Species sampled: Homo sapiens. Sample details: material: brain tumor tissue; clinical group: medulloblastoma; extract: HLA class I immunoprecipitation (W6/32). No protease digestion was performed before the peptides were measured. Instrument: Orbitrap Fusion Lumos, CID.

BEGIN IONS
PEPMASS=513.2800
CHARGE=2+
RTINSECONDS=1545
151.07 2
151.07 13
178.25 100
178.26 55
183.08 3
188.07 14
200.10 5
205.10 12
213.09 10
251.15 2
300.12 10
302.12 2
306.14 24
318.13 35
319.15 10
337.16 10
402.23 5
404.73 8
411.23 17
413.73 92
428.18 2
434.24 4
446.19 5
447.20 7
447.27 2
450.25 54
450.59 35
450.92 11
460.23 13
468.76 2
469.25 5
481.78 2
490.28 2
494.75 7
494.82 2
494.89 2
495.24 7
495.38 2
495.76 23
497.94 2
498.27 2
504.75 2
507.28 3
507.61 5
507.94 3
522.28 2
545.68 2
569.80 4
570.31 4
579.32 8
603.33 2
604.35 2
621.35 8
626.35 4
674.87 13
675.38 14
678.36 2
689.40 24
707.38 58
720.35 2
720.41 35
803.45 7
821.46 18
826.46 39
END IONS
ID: AQHGKVVTW
Reliability: 99%
Matched intensity: 37%
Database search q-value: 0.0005
From protein: von Willebrand factor (VWF, P04275)
Precursor neutral mass: 1024.545 Da
Assignments:
* 205.10 = y1
* 306.14 = y2
* 689.40 = y6
* 826.46 = y7
* 413.73 = y7++
* 200.10 = b2
* 337.16 = b3
* 522.28 = b5
* 621.35 = b6
* 720.41 = b7
* 821.46 = b8
* 411.23 = b8++
* 404.73 = y7-H2O++
* 468.76 = y8-H2O++
* 469.25 = y8-NH3++
* 183.08 = b2-NH3
* 319.15 = b3-H2O
* 603.33 = b6-H2O
* 803.45 = b8-H2O
* 402.23 = b8-H2O++